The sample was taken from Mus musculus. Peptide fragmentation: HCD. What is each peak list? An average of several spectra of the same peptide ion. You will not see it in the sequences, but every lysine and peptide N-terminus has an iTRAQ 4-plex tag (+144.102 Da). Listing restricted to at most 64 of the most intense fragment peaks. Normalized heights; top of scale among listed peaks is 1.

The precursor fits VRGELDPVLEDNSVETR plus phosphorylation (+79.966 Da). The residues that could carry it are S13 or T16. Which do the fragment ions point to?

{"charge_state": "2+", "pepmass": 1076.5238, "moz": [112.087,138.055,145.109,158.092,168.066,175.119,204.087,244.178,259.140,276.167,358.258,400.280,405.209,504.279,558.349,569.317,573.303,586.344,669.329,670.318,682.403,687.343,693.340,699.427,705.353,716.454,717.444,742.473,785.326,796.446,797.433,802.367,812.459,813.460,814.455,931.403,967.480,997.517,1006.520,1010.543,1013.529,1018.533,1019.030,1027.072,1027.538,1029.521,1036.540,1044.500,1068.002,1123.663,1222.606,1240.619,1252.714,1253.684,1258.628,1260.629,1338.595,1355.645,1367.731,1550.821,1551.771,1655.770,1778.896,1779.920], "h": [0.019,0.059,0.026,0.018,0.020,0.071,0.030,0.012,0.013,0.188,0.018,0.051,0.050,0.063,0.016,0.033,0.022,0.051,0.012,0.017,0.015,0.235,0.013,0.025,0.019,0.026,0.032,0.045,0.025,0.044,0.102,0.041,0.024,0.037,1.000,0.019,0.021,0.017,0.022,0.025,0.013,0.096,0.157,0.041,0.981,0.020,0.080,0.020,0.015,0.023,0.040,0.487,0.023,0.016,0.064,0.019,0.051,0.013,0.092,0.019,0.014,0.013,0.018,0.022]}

It is S13, and not T16, that fits y2 at 276.167, y3 at 405.209 and y4 at 504.279. Localized to S13: VRGELDPVLEDNS[Phospho]VETR.

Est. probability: 99%
Peak identities: 175.12 (y1) | 276.17 (y2) | 405.21 (y3) | 504.28 (y4) | 785.33 (y6) | 1338.60 (y11) | 244.18 (b1) | 400.28 (b2) | 586.34 (b4) | 699.43 (b5) | 814.46 (b6) | 1123.66 (b9) | 1252.71 (b10) | 1367.73 (b11) | 158.09 (y1-NH3) | 259.14 (y2-NH3) | 573.30 (y5-H3PO4) | 687.34 (y6-H3PO4) | 802.37 (y7-H3PO4) | 1044.50 (y9-H3PO4) | 1240.62 (y11-H3PO4) | 1355.65 (y12-H3PO4) | 569.32 (b4-NH3) | 682.40 (b5-NH3) | 796.45 (b6-H2O) | 797.43 (b6-NH3) | 1778.90 (b15-H3PO4) | 558.35 (a4) | 1027.54 (precursor-H3PO4++) | 112.09 (imm(R-NH3)) | 145.11 (intact tag) | 1779.92 (b15-H3PO4 isotope)